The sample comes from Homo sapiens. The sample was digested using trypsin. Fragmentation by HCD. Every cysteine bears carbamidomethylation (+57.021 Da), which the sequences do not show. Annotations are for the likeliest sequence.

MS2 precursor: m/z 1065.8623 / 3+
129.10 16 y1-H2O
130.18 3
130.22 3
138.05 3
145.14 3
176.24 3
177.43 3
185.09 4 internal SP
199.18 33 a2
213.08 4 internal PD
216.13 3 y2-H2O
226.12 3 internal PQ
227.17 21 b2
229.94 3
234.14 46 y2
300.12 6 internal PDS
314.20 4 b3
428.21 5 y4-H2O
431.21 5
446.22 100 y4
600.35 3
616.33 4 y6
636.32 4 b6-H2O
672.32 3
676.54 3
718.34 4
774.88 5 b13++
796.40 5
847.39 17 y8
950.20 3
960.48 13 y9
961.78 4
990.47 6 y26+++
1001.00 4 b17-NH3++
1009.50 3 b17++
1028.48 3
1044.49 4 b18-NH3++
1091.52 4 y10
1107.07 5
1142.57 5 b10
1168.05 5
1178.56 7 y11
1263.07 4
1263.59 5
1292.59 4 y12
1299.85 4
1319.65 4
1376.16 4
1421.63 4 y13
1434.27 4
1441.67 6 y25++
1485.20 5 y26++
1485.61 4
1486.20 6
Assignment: LISPQDCTKVYKDLLENSMLCAGIPDSK
Estimated confidence: probable, 90%
Formula: C137H227N35O46S3
Monoisotopic mass: 3194.5662 Da
Precursor error: -0.3 ppm
Source protein: Kallikrein-7 (KLK7, P49862)
Taxon: Homo sapiens